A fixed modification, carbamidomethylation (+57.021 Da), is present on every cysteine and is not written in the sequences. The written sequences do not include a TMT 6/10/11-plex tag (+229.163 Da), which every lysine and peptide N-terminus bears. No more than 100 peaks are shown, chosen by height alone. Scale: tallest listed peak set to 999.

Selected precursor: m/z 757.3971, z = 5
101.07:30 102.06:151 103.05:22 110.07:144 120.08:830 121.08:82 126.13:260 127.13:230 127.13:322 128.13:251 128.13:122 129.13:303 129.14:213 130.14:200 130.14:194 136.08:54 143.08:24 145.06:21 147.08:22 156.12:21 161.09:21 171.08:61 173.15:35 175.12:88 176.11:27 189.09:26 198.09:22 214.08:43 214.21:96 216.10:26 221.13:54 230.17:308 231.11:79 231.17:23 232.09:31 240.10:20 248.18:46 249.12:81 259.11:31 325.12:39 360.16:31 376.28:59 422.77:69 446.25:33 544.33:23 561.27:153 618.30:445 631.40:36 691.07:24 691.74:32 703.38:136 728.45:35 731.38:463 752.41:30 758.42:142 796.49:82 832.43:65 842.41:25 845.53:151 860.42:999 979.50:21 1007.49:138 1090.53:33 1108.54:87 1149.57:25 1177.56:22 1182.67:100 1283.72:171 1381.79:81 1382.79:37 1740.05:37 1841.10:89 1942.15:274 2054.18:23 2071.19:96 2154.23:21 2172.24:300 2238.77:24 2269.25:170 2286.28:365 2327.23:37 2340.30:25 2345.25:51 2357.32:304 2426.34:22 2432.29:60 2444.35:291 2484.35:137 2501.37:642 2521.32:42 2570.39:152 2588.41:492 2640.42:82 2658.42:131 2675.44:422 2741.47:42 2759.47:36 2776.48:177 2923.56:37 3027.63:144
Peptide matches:
#1 SEN(deam)GLEFTSSGSANTETTKVTGSLETKYR: 0.99
Share of listed intensity explained: 86%
Cleavages seen: 21 of 28
Order not fixed by the main ion series: S1-E2, K19-V20, G22-E25, T26-Y28
Fragment ions: 102.06 imm. E | 120.08 imm. F | 121.08 imm. F iso1 | 126.13 reporter ion | 127.13 reporter ion | 127.13 reporter ion | 128.13 reporter ion | 128.13 reporter ion | 129.13 reporter ion | 129.14 reporter ion | 130.14 reporter ion | 130.14 reporter ion | 136.08 imm. Y | 145.06 int SG | 161.09 int TS-28 | 171.08 int TS-18 | 175.12 y1 | 189.09 int TS | 198.09 int NT-18 | 214.08 int SSG-18 | 216.10 int NT | 221.13 int FT-28 | 230.17 intact tag | 231.11 int FT-18 | 231.17 intact tag iso1 | 232.09 int SSG | 249.12 int FT | 446.25 b2 | 561.27 b3 | 618.30 b4 | 691.07 y14^3 | 703.38 a5 | 731.38 b5 | 796.49 y4 | 832.43 a6 | 842.41 b6-18 | 860.42 b6 | 979.50 a7 | 1007.49 b7 | 1090.53 b8-18 | 1108.54 b8 | 1177.56 b9-18 | 1182.67 y8 | 1283.72 y9 | 1740.05 y11 | 1841.10 y12 | 1942.15 y13 | 2054.18 y14-17 | 2071.19 y14 | 2154.23 y15-18 | 2172.24 y15 | 2269.25 y16-17 | 2286.28 y16 | 2340.30 y17-17 | 2357.32 y17 | 2426.34 y18-18 | 2444.35 y18 | 2484.35 y19-17 | 2501.37 y19 | 2570.39 y20-18 | 2588.41 y20 | 2658.42 y21-17 | 2675.44 y21 | 2759.47 y22-17 | 2776.48 y22 | 2923.56 y23

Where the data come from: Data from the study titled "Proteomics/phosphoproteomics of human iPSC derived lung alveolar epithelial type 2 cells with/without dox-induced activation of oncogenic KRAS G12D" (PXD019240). Taxon: Homo sapiens. Recorded for this sample: strain: iPSC line with NKX2-1 GFP and SFTPC tdTomato reporters; material: iPSC-derived alveolar epithelial type 2 cells; genotype: doxycycline-inducible KRAS G12D in AAVS1; extract: whole proteome; tmt mix: doxycycline vs vehicle. Protease for the digest: trypsin. Acquisition instrument: Q Exactive HF-X. Multiply charged fragments may be listed at their singly charged m/z, since the data were charge-deconvoluted.